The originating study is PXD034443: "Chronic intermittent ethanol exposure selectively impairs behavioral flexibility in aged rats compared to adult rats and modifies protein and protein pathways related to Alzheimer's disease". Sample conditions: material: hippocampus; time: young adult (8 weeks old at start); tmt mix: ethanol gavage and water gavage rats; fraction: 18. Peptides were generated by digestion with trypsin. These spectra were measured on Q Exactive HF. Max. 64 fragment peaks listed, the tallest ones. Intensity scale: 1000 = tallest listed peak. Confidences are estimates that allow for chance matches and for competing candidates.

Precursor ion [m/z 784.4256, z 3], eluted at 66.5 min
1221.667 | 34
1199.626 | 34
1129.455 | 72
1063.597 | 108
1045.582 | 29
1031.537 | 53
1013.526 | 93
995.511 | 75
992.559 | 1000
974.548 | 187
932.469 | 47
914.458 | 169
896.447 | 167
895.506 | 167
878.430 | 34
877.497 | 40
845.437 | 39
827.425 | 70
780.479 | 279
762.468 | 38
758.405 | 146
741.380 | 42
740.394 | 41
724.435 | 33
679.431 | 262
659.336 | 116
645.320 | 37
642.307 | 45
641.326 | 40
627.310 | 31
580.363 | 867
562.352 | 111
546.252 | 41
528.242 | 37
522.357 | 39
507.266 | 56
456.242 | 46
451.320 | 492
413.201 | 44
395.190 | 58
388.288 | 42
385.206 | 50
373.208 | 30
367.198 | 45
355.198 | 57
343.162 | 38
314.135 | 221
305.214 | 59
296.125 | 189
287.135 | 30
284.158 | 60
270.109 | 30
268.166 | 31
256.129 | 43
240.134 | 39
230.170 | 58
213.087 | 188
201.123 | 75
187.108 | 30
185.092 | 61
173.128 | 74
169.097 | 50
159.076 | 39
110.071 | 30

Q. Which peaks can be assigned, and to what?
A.
int. SA	159.076
int. AP	169.097
a(2)	173.128
int. PD-CO	185.092
int. VS	187.108
b(2)	201.123
int. PD	213.087
int. AAP	240.134
b(3)-H2O	284.158
int. ATN	287.135
int. PDT-H2O	296.125
cleaved tag	305.214
int. PDT	314.135
b(4)-H2O	355.198
b(4)	373.208
int. PDTV	413.201
y(1)	451.320
b(5)-H2O	456.242
y(2)-H2O	562.352
y(2)	580.363
b(7)-H2O	641.326
b(7)-NH3	642.307
b(7)	659.336
y(3)	679.431
b(8)-H2O	740.394
b(8)-NH3	741.380
b(8)	758.405
y(4)-H2O	762.468
y(4)	780.479
b(9)-H2O	827.425
b(9)	845.437
y(5)-H2O	877.497
y(5)	895.506
b(10)-H2O	914.458
b(10)	932.469
y(6)-H2O	974.548
y(6)	992.559
b(11)-H2O	1013.526
b(11)	1031.537
y(7)-H2O	1045.582
y(7)	1063.597
b(13)-H2O	1199.626
y(9)	1221.667

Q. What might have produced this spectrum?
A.
1) ISTATNAVSSVVSAAPDTVEK(+304.21) (99%)

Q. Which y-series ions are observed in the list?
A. y1, y2, y3, y4, y5, y6, y7 and y9.

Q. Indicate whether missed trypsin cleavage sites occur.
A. No missed sites.

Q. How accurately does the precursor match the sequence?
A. By calculation the m/z is 784.4257, which means an error of -0.1 ppm.

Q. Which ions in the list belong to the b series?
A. b2, b4, b7, b8, b9, b10 and b11.